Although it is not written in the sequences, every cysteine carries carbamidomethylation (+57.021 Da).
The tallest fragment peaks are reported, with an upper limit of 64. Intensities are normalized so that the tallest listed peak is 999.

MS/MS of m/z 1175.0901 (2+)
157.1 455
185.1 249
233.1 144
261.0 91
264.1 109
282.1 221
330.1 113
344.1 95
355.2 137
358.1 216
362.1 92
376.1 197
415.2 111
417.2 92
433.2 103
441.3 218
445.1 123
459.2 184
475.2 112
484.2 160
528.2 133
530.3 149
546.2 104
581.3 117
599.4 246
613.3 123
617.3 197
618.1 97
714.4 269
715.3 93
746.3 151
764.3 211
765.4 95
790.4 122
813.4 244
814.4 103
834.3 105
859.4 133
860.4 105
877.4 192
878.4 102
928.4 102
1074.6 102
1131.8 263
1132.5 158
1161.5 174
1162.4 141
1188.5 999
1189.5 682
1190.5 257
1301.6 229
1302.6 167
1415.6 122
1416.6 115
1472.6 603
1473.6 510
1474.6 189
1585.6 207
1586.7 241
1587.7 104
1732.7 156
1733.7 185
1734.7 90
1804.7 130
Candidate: SPPYTAFLGNLPYDVTEESIK[+8.0142]
Probability correct: 0.99
Alternatives: none
Modifications: a heavy SILAC label on K21
Calculated mass: 2348.1667 Da
Precursor error: -0.5 ppm
Source protein: Eukaryotic translation initiation factor 4B (EIF4B, P23588)
Protein positions: 93-113
Species: Homo sapiens
Neutral mass: 2348.166 Da
Assignments:
a2	157.1
b2	185.1
b3-H2O	264.1
b3	282.1
y3	355.2
a4	417.2
b4	445.1
y4	484.2
b5-H2O	528.2
b5	546.2
b6-H2O	599.4
y5	613.3
b6	617.3
b6 M+1	618.1
y6	714.4
y6 M+1	715.3
b7-H2O	746.3
b7	764.3
b7 M+1	765.4
y7	813.4
y7 M+1	814.4
b8-H2O	859.4
b8	877.4
b8 M+1	878.4
y8	928.4
y20++	1131.8
b11	1161.5
b11 M+1	1162.4
y10	1188.5
y10 M+1	1189.5
y11	1301.6
y11 M+1	1302.6
y12	1415.6
y12 M+1	1416.6
y13	1472.6
y13 M+1	1473.6
y14	1585.6
y14 M+1	1586.7
y15	1732.7
y15 M+1	1733.7

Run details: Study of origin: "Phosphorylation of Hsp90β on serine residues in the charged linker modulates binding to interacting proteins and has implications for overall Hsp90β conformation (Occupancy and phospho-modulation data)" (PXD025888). Species sampled: Homo sapiens. Instrument: Orbitrap Fusion. Fragment masses are of low resolution, good to about 0.5 m/z.